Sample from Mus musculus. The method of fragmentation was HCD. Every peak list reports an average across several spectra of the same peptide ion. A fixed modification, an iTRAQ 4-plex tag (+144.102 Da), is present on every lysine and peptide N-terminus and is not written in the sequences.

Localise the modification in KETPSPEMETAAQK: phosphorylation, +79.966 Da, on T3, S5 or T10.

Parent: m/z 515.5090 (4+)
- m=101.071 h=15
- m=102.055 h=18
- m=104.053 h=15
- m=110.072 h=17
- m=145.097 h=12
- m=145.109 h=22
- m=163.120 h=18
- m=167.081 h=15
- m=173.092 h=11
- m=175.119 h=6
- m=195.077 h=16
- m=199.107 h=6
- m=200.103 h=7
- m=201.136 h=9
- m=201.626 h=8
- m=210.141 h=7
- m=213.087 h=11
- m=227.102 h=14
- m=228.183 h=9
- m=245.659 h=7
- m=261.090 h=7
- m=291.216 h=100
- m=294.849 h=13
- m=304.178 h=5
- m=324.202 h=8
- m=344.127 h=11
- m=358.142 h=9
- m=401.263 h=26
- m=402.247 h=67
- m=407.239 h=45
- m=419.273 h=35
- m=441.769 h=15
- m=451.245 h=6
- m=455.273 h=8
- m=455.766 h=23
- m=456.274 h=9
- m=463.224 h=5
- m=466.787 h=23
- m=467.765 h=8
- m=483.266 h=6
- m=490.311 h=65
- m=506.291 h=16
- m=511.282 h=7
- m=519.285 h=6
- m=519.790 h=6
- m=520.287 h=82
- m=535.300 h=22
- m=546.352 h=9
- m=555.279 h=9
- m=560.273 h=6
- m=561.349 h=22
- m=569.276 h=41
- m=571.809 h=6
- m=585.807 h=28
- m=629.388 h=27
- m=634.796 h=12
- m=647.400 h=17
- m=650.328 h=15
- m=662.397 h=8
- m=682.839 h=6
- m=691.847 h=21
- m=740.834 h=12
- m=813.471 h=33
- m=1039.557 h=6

What is seen for b3++ at 324.202 and b3 at 647.400 fits S5 and does not fit T3. Localization to S5 is in line with b7++ at 569.276, b8++ at 634.796 and y5 at 662.397; localization to T10 is not. The modified residue is S5: KETPS(ph)PEMETAAQK.

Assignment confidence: 98%
Ions assigned: 291.216 [y1], 419.273 [y2], 210.141 [y2++], 490.311 [y3], 245.659 [y3++], 561.349 [y4], 662.397 [y5], 546.352 [b2], 647.400 [b3], 324.202 [b3++], 569.276 [b7++], 634.796 [b8++], 401.263 [y2-H2O], 402.247 [y2-NH3], 201.626 [y2-NH3++], 629.388 [b3-H2O], 813.471 [b5-H3PO4], 407.239 [b5-H3PO4++], 455.766 [b6-H3PO4++], 520.287 [b7-H3PO4++], 560.273 [b7-H2O++], 585.807 [b8-H3PO4++], 650.328 [b9-H3PO4++], 740.834 [b10-H2O++], 145.097 [int TA-CO], 173.092 [int TA], 199.107 [int TP], 200.103 [int AQ], 227.102 [int PE], 261.090 [int EM], 358.142 [int PEM], 101.071 [immonium Q], 102.055 [immonium E], 104.053 [immonium M], 145.109 [tag ion], 456.274 [b6-H3PO4++ M+1]